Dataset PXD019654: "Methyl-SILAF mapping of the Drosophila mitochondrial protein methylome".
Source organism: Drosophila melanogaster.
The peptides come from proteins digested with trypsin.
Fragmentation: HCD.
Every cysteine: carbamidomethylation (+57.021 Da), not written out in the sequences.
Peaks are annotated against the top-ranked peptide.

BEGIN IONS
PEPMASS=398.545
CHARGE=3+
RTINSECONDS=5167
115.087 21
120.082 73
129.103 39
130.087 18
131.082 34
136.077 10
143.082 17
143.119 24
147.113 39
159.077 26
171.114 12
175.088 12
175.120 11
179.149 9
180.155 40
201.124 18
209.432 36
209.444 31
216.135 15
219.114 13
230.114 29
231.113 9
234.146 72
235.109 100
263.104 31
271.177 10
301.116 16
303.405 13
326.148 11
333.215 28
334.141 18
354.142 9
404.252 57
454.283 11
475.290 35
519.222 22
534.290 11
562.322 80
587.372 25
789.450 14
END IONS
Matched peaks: 235.109 -> a2 | 562.322 -> y6 | 120.082 -> immonium F | 234.146 -> y2 | 404.252 -> y4 | 129.103 -> y1-H2O | 147.113 -> y1 | 475.290 -> y5 | 131.082 -> internal SA-CO | 263.104 -> b2 | 230.114 -> internal SAA | 333.215 -> y3 | 159.077 -> internal SA | 143.119 -> internal GI-CO | 519.222 -> b6 | 115.087 -> internal AA-CO | 130.087 -> y1-NH3 | 334.141 -> b3 | 201.124 -> internal IS | 143.082 -> internal AA | 216.135 -> y2-H2O | 789.450 -> y9 | 219.114 -> internal FA | 171.114 -> internal GI
Sequence: DFAAGGISAAVSK
Reliability: secure
Alternatives: -
Mods: none | Calculated mass: 1192.6088 Da | Explained intensity: 76% | Bonds covered: 10 of 12 | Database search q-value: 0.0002 | Precursor neutral mass: 1192.613 Da | Order not fixed by the main ion series: D1-F2